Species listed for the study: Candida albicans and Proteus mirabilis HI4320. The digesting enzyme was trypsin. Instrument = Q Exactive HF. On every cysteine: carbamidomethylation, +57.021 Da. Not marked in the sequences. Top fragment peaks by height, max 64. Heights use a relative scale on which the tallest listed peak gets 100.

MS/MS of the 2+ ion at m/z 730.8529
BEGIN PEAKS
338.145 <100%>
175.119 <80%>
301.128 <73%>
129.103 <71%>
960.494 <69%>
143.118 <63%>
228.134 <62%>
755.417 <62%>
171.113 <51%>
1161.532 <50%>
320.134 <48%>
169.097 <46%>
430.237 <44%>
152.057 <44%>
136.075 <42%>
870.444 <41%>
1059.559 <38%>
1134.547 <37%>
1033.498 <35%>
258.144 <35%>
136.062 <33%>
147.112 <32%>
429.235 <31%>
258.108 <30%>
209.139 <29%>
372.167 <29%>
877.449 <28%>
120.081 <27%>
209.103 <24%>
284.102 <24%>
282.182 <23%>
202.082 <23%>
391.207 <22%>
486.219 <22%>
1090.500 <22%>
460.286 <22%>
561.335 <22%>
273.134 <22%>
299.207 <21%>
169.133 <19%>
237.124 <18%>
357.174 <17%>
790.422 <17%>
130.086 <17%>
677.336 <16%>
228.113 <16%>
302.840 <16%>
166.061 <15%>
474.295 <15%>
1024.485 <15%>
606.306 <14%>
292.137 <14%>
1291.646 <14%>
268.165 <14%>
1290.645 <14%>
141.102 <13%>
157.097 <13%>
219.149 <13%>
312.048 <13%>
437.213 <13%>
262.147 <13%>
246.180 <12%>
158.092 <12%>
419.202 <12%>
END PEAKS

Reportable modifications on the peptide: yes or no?
Yes (oxidation on M5).

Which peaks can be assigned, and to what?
{"y1-NH3": 158.092, "y1": 175.119, "b3-H2O": 320.134, "b3": 338.145, "b4-H2O": 419.202, "b4": 437.213, "y5": 606.306, "y6": 677.336, "y7": 790.422, "y8": 877.449, "y9-CH4SO": 960.494, "y9": 1024.485, "y10-CH4SO": 1059.559}

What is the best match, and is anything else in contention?
* EAHVM[+15.9949]SLATCIGR 99%

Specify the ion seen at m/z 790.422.
At m/z 790.422: y7, corresponding to the last 7 residues (LATCIGR), charge 1+.

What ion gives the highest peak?
Ion: b3. m/z: 338.145. Corresponds to the first 3 residues (EAH), charge 1+.

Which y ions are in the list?
y1, y5, y6, y7, y8 and y9.

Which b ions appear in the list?
b3 and b4.